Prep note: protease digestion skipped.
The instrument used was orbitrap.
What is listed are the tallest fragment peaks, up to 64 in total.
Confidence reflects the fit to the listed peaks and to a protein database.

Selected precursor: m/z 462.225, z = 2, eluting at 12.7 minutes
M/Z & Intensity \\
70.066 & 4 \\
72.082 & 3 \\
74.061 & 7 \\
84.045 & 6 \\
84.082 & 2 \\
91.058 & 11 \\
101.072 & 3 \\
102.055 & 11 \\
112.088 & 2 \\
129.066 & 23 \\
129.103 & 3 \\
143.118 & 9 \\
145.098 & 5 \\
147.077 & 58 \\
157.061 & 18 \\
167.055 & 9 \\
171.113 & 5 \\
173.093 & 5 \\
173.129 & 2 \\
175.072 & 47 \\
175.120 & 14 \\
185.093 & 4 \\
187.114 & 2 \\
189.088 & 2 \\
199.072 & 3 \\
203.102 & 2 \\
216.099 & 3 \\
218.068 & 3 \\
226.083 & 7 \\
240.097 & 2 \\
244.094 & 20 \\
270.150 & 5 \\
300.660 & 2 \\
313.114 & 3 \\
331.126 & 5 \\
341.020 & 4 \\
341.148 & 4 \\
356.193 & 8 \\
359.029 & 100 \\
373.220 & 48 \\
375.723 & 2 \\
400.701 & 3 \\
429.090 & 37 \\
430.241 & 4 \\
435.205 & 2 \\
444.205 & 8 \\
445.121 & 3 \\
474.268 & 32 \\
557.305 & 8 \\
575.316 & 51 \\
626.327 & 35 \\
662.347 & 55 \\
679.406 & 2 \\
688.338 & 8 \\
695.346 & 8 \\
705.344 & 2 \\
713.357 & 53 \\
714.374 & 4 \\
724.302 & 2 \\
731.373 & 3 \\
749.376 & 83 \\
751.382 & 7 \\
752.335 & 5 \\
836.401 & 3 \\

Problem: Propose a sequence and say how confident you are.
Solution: SSSSTTPTR 99%

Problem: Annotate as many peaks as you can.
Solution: 70.066 [Imm-P] | 74.061 [Imm-T] | 112.088 [Imm-R-17] | 147.077 [a(2)] | 157.061 [b(2)-18] | 175.072 [b(2)] | 175.120 [y(1)] | 185.093 [int TT-18] | 189.088 [int ST] | 203.102 [int TT] | 244.094 [b(3)-18] | 331.126 [b(4)-18] | 356.193 [y(3)-17] | 373.220 [y(3)] | 474.268 [y(4)] | 557.305 [y(5)-18] | 575.316 [y(5)] | 662.347 [y(6)] | 731.373 [y(7)-18] | 749.376 [y(7)]

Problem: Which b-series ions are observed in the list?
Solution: b2.

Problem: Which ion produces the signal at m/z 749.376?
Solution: The identity of the m/z 749.376 peak is y(7): the last 7 residues (SSTTPTR), charge 1+.

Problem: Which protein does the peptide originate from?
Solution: TP53-binding protein 1 (TP53BP1, Q12888), residues 1643 to 1651.